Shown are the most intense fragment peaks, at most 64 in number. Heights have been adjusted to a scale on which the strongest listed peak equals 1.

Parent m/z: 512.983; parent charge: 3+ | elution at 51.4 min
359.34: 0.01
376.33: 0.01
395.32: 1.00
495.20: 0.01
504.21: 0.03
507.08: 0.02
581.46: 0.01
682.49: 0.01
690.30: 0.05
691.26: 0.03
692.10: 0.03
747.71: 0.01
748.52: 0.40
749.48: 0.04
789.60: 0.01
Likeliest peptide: [TMT6plex]-K[TMT6plex]SDPFQK[TMT6plex], very high, 98%
Formula: C62[13C]12H120N13[15N]3O18; Calculated mass: 1535.9280 Da; Intensity explained: 87%; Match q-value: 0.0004; Taxon: Homo sapiens; Order not fixed by the main ion series: K1-D3, P4-F5, Q6-K7
Ions assigned: y2+ (504.21), y4+ (748.52), b3++ (395.32), y4+ iso1 (749.48)

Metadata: organism=Homo sapiens. Sample details: run type: fraction series; strain: Jurkat; material: cells; health: T-cell acute lymphoblastic leukemia cell line; time: 4 hours; tmt channels: vehicle (DMSO) x3, ALV1 1 µM, ALV2 1 µM; fraction: 18. The peptides come from proteins digested with trypsin. The spectra come from Orbitrap Fusion Lumos, and fragmentation was by CID. Fragment tolerance: 0.5 m/z.